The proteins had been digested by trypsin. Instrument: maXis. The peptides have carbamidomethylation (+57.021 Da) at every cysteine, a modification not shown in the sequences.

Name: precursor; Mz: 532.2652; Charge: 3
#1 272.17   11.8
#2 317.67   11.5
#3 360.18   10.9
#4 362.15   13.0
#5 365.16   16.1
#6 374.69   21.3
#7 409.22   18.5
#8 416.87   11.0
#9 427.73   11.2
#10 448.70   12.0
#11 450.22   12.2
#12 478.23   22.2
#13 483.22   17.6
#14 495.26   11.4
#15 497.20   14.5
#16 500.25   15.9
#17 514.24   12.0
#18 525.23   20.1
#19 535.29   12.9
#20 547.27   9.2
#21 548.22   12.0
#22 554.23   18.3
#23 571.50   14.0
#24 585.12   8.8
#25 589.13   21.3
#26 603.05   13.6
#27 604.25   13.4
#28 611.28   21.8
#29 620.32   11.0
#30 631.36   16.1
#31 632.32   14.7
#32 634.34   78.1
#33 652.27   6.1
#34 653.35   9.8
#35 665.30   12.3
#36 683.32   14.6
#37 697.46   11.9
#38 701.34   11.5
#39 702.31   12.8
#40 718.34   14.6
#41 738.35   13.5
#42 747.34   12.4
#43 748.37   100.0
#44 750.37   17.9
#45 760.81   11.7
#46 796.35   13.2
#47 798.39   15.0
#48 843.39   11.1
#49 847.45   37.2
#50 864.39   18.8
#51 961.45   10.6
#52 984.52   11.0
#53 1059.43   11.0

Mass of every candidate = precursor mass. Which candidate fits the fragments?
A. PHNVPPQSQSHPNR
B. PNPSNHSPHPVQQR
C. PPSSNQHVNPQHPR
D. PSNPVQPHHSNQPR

C, that is, PPSSNQHVNPQHPR.

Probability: 99%
Marked peaks: 272.17 = y2 | 317.67 = y5++ | 374.69 = y6++ | 409.22 = y3 | 483.22 = b5 | 611.28 = b6 | 634.34 = y5 | 748.37 = y6 | 847.45 = y7 | 961.45 = b9 | 984.52 = y8